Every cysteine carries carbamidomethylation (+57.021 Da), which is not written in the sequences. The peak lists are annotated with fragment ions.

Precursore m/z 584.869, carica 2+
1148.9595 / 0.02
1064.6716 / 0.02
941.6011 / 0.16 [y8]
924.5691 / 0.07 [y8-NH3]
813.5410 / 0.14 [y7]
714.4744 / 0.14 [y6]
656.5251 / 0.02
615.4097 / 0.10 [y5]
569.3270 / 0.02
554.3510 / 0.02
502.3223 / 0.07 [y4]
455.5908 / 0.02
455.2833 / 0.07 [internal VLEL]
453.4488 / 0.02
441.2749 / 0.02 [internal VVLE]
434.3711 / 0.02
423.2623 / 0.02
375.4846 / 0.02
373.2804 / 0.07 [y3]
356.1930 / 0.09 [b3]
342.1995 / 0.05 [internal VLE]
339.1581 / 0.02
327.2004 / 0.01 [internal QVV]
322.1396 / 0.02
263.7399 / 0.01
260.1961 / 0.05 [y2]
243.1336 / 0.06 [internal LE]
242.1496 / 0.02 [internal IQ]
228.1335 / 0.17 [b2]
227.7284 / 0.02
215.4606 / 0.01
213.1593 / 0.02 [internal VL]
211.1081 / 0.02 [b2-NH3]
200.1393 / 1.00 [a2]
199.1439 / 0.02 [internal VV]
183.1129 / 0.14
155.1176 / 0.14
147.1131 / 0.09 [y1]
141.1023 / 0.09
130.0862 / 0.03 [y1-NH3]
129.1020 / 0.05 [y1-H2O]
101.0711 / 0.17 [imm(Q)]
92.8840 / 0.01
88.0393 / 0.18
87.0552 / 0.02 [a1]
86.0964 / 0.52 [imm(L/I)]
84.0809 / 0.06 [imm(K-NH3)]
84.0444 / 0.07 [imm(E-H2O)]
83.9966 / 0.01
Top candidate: NIQVVLELLK
Match confidence: 99%
Close rivals: none
Modifications: none
Elemental formula: C54H97N13O15
Monoisotopic mass: 1167.7227 Da
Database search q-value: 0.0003
Source protein: 2,3,4,5-tetrahydropyridine-2,6-dicarboxylate N-succinyltransferase (dapD, O25343)
Organism: Helicobacter pylori
Observed mass: 1167.723 Da
Order taken from the database: N1-I2

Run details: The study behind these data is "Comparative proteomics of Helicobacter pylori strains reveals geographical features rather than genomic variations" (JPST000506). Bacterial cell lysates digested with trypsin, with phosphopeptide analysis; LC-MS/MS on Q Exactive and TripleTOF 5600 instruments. The protease here was trypsin.